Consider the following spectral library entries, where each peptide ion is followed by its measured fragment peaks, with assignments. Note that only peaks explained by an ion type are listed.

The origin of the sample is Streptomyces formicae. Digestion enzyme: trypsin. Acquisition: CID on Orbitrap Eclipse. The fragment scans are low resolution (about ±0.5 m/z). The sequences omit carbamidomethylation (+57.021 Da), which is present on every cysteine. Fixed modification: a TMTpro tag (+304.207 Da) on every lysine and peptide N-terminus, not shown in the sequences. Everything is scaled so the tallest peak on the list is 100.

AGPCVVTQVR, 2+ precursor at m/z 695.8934
348.21|14% [a1]
376.23|40% [b1]
433.31|16% [b2]
486.29|10% [y4-NH3]
503.24|8% [y4]
602.29|9% [y5]
662.31|7% [a4]
686.85|24% [precursor-H2O++]
761.43|7% [a5]
789.41|21% [b5]
888.48|33% [b6]
958.46|24% [y8]
959.49|5% [y8 M+1]
989.50|8% [b7]
1015.51|100% [y9]
1016.52|18% [y9 M+1]
1117.61|9% [b8]
1216.64|26% [b9]
1217.53|7% [b9 M+1]
Probability: 99%